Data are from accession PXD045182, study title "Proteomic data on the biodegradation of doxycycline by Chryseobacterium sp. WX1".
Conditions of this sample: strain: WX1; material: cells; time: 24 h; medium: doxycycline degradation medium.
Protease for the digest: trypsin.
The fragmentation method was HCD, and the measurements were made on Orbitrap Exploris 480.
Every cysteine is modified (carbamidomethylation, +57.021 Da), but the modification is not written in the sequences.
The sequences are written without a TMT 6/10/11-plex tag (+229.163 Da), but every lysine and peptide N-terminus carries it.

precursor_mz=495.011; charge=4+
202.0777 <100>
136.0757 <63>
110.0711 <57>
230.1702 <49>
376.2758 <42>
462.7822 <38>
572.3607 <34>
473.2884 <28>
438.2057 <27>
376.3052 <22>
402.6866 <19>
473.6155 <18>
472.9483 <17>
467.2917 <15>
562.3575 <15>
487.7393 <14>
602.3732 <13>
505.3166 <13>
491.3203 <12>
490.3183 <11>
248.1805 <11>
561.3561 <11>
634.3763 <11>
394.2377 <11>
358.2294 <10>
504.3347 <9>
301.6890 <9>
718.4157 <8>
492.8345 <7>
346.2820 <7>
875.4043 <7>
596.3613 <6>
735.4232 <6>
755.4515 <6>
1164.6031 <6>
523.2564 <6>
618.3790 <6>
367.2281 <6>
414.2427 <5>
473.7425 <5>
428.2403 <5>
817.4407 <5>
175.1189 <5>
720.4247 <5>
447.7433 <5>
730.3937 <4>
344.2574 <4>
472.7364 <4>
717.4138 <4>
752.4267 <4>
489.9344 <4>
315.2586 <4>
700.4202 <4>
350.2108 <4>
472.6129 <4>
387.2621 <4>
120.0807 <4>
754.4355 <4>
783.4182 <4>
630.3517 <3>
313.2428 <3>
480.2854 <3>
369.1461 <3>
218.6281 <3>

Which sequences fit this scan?
HCGYGAVAAASTPEK
Match confidence: almost certain

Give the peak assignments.
376.2758 [y1]; 505.3166 [y2]; 602.3732 [y3]; 301.6890 [y3++]; 367.2281 [b1]; 402.6866 [b5++]; 875.4043 [b6]; 438.2057 [b6++]; 487.7393 [b7++]; 523.2564 [b8++]; 110.0711 [imm(H)]; 136.0757 [imm(Y)]; 230.1702 [cleaved tag]

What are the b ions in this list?
b1, b5, b6, b7 and b8.

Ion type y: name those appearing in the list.
y1, y2 and y3.

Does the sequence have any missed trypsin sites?
No missed cleavages.

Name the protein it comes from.
Dipeptidyl-peptidase (AOB46_08840, A0A0N0IWX9, Chryseobacterium indologenes), residues 84 to 98; number of other genes with the same peptide: 5.